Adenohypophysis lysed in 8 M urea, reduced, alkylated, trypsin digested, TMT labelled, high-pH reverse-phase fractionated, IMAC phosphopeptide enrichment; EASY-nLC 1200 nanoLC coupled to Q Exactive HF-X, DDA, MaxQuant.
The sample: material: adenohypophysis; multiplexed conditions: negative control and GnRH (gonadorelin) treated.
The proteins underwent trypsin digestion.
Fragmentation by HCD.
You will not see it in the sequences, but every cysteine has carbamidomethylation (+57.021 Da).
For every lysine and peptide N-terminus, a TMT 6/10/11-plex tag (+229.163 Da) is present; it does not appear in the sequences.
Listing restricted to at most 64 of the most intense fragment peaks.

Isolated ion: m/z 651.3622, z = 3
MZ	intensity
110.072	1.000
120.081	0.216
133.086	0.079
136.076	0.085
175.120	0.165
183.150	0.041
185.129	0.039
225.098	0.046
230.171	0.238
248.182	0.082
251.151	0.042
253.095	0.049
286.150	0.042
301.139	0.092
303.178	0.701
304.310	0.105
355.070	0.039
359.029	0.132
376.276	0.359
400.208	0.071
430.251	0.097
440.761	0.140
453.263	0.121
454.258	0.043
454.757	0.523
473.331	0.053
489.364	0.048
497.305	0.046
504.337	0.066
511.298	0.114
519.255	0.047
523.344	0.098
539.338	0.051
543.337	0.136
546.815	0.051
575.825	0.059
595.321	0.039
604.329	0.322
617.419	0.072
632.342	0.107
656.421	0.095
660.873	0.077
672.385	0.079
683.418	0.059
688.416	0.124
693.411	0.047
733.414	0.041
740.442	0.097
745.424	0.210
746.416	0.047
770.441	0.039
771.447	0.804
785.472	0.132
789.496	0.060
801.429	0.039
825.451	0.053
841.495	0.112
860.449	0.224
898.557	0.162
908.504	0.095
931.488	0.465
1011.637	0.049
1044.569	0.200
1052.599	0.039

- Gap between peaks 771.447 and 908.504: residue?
  A gap of 137.057 fits histidine (H), residue mass 137.059.

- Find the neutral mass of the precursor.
  1951.065 Da, where the mass equals 3 times (m/z − 1.00728).

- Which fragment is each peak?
  175.12 is y1 +R, 303.18 is y2 +Q, 519.26 is y4 +TD, 632.34 is y5 +L, 745.42 is y6 +L, 860.45 is y7 +D, 931.49 is y8 +A, 1044.57 is y9 +L, 430.25 is b2 +AE, 543.34 is b3 +I, 656.42 is b4 +I, 771.45 is b5 +N[+0.9840], 908.50 is b6 +H, 454.76 is b6++, 511.30 is b7++ +L, 546.82 is b8++ +A, 604.33 is b9++ +D, 660.87 is b10++ +L, 825.45 is b13++ +LTD, 286.15 is y2-NH3, 595.32 is b9-H2O++, 185.13 is int LA, 225.10 is int N[+0.9840]H-CO, 251.15 is int HL, 253.10 is int N[+0.9840]H, 110.07 is imm. H, 230.17 is tag ion

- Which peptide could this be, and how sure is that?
  AEIIN[+0.9840]HLADLLTDQR [very strong, 99%]

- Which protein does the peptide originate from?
  Delta-1-pyrroline-5-carboxylate synthase (Aldh18a1, A0A8I6AAN3), residues 386 to 400.

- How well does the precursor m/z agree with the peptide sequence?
  Error in ppm: +3.6 (calculated m/z 651.3599).

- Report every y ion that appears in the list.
  y1, y2, y4, y5, y6, y7, y8 and y9.